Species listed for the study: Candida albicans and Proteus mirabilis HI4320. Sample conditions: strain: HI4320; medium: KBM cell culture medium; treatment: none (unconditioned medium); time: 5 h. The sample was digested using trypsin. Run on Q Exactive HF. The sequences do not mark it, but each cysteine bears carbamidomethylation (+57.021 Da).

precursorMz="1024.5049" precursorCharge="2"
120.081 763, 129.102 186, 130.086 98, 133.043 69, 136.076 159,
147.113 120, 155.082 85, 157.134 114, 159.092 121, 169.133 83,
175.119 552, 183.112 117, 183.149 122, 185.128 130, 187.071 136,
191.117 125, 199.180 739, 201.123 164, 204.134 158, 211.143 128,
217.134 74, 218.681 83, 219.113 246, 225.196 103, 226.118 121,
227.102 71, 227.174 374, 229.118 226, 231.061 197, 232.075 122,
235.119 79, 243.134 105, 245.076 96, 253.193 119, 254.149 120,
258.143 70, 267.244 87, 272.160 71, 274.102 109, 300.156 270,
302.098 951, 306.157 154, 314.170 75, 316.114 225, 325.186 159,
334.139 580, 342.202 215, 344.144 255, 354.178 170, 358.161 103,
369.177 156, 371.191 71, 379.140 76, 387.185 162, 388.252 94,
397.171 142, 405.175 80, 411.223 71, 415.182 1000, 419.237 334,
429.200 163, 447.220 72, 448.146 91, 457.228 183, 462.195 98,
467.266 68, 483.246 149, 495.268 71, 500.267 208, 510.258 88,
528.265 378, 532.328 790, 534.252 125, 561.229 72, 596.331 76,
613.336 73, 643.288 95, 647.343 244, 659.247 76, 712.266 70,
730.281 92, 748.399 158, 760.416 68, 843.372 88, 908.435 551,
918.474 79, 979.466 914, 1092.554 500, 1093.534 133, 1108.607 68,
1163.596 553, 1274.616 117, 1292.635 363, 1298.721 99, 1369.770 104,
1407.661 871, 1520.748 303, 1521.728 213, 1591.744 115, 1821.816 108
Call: LIDDAIDEALACTDILMR - 0.99
Modifications: only the fixed ones | Chemical formula: C86H146N22O31S2 | Error: -0.6 ppm | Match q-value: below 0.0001 | Organism: Proteus mirabilis | Order taken from the database: none
What each peak is: int IDDA (415.182), int DDA (302.098), y_8 (979.466), y_12 (1407.661), y_4 (532.328), a_2 (199.180), y_10 (1163.596), y_1 (175.119), y_7 (908.435), y_9 (1092.554), b_5 (528.265), b_2 (227.174), y_11 (1292.635), y_3 (419.237), y_13 (1520.748), int DAI (300.156), int IDD (344.144), y_5 (647.343), int ID (229.118), int DEA (316.114), b_3 (342.202), a_5 (500.267), int DD (231.061), b_4 (457.228), int ID-CO (201.123), int AIDE (429.200), y_6 (748.399), y_2 (306.157), int DA (187.071), int AI (185.128), int AC (232.075), y_11-H2O (1274.616), int AI-CO (157.134), y_16 (1821.816), int IDE (358.161), int DE (245.076), int ACTD (448.146), b_5-H2O (510.258), int EAL (314.170), imm(C(cam)) (133.043)